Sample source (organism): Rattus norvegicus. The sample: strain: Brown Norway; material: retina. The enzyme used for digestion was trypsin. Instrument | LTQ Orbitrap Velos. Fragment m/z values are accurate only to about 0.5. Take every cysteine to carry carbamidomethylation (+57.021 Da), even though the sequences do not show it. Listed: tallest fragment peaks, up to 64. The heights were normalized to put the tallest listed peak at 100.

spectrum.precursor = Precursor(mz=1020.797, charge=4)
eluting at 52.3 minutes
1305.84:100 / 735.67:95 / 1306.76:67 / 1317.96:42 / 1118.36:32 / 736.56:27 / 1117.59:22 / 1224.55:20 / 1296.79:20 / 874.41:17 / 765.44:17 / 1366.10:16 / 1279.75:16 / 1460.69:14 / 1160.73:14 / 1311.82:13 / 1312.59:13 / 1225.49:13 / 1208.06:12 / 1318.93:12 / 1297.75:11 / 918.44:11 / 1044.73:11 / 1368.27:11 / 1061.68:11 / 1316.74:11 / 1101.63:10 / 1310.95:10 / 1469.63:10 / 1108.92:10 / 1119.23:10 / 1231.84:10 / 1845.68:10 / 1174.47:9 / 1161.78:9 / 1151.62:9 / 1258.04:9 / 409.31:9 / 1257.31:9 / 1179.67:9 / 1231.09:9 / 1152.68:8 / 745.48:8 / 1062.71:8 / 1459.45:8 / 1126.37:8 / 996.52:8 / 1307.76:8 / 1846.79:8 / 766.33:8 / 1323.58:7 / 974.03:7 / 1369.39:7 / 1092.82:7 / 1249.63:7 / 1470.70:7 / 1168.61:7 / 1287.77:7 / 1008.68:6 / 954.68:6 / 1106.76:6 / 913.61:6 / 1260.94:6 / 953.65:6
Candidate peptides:
  KDGSASGTTLLEALDCILPPTRPTDKPLRLPLQ(deam)DVYK [0.40]
  KDGSASGTTLLEALDCILPPTRPTDKPLRLPLQDVYK as its M+1 isotope [0.10]
  KDGSASGTTLLEALDCILPPTR(cit)PTDKPLRLPLQDVYK [0.05]
Precursor neutral mass: 4079.159 Da
Identified fragments, assuming the first:
y3	409.31
b26+++	913.61
b10	918.44
y28+++	1092.82
y19++	1118.36
y29+++	1126.37
b12	1160.73
b12 iso1	1161.78
y32+++	1208.06
y21++	1231.09
b35+++	1258.04
y34+++	1260.94
y35+++	1279.75
b25-H2O++	1296.79
b25++	1305.84
a14	1316.74
y36+++	1317.96
y25++	1460.69